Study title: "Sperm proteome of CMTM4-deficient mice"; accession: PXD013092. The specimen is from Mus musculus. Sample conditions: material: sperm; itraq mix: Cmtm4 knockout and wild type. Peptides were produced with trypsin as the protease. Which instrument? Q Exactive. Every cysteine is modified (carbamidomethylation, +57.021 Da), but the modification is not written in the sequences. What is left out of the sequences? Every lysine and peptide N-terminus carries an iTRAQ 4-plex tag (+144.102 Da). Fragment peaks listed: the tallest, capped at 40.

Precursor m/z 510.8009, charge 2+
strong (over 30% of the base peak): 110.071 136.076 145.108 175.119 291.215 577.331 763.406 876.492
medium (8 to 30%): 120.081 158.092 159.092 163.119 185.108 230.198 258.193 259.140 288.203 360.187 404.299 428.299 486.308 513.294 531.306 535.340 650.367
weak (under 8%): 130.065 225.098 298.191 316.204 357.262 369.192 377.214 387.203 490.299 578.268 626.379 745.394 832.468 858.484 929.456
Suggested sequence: LWSLTTR
Confidence: 0.99
Runners-up: none
PTMs: only the fixed ones | Formula: C44[13C]3H77N12[15N]O12 | Calculated mass: 1019.5886 Da | Precursor mass error: -1.3 ppm | Organism: Mus musculus | Precursor neutral mass: 1019.587 Da | Residues the ladder does not order: none
Labelled peaks: 145.108 is intact tag | 158.092 is y1-NH3 | 159.092 is immonium W | 175.119 is y1 | 230.198 is a1 | 258.193 is b1 | 259.140 is y2-NH3 | 360.187 is y3-NH3 | 369.192 is int WSL-H2O | 377.214 is y3 | 387.203 is int WSL | 490.299 is y4 | 513.294 is b3-H2O | 531.306 is b3 | 577.331 is y5 | 626.379 is b4-H2O | 745.394 is y6-H2O | 763.406 is y6